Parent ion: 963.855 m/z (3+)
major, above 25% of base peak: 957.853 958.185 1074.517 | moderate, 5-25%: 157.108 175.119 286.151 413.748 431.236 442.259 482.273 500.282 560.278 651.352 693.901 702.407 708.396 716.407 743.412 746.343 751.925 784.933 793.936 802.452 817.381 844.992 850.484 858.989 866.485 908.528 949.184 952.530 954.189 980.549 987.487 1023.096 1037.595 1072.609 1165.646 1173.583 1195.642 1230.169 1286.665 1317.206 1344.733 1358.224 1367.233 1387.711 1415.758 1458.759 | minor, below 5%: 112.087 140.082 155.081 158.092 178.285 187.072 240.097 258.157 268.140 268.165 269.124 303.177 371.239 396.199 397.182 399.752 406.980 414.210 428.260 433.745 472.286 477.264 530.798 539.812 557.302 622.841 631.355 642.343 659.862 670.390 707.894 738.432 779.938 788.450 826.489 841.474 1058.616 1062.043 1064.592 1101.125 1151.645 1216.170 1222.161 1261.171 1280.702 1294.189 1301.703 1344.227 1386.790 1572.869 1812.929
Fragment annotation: 175.119 is y1 +R | 303.177 is y2 +Q | 431.236 is y3 +Q | 560.278 is y4 +E | 746.343 is y6 +GE | 817.381 is y7 +A | 987.487 is y9 +GI | 1074.517 is y10 +S | 1173.583 is y11 +V | 1286.665 is y12 +L | 1387.711 is y13 +T | 1458.759 is y14 +A | 1812.929 is y18 | 1195.642 is y24²⁺ | 1367.233 is y27²⁺ +TIE | 258.157 is b2 +RT | 371.239 is b3 +I | 500.282 is b4 +E | 557.302 is b5 +G | 670.390 is b6 +L | 826.489 is b7 +R | 413.748 is b7²⁺ | 442.259 is b8²⁺ +G | 980.549 is b9 +P | 631.355 is b12²⁺ +PPS | 659.862 is b13²⁺ +G | 716.407 is b14²⁺ +I | 751.925 is b15²⁺ +A | 802.452 is b16²⁺ +T | 858.989 is b17²⁺ +L | 908.528 is b18²⁺ +V | 1072.609 is b22²⁺ | 1101.125 is b23²⁺ +G | 1165.646 is b24²⁺ +E | 1230.169 is b25²⁺ +E | 1294.189 is b26²⁺ +Q | 1358.224 is b27²⁺ +Q | 157.108 is y1-H2O | 158.092 is y1-NH3 | 286.151 is y2-NH3 | 414.210 is y3-NH3 | 482.273 is b4-H2O | 866.485 is b8-NH3 | 433.745 is b8-NH3²⁺ | 530.798 is b10-NH3²⁺ | 622.841 is b12-NH3²⁺ | 1301.703 is b13-NH3 | 651.352 is b13-NH3²⁺ | 707.894 is b14-NH3²⁺ | 743.412 is b15-NH3²⁺ | 793.936 is b16-NH3²⁺ | 850.484 is b17-NH3²⁺ | 472.286 is a4 | 957.853 is precursor-H2O³⁺ | 958.185 is precursor-NH3³⁺ | 155.081 is int. GP | 187.072 is int. EG | 112.087 is immonium R-NH3 | 708.396 is b14-NH3²⁺ M+1
Candidate: RTIEGLRGPPPSGIATLVSGIAGEEQQR
Match confidence: 99%
Competing matches: n/a
Monoisotopic mass: 2888.5468 Da; Observed mass: 2888.543 Da

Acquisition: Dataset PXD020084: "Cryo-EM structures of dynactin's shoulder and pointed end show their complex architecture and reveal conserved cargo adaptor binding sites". Derived from Homo sapiens. The sample: run type: fraction series; material: purified dynactin complex from brain; treatment: BS3 crosslinking; dose: 1.5 mM BS3; time: 2 hours crosslinking at 4 °C; extract: peptide size exclusion crosslink enrichment; fraction: SEC fraction 9. The proteins underwent trypsin digestion. Instrument: Orbitrap Fusion Lumos.